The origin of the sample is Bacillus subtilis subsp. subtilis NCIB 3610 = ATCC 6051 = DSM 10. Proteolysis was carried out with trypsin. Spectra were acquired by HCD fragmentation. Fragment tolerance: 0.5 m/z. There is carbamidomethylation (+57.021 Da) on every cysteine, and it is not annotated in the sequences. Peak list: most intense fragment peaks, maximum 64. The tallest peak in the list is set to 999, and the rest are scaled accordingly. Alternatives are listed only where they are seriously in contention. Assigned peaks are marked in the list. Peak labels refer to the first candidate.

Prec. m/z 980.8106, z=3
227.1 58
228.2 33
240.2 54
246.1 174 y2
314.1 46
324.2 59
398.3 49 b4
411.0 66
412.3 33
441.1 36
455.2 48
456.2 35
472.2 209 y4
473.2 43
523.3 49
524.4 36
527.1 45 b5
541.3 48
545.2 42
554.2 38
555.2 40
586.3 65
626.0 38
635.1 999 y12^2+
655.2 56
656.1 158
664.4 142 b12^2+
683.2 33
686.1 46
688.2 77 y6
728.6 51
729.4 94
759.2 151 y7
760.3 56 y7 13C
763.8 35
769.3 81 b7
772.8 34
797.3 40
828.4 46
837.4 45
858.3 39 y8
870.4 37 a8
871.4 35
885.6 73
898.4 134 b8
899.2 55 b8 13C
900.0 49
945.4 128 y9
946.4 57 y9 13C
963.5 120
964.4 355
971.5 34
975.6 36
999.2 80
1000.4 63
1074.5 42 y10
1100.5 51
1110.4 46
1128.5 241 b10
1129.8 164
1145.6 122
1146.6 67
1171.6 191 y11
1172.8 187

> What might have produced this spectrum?
1) AGLREELETEKAESEPPESVASEPEAR	99%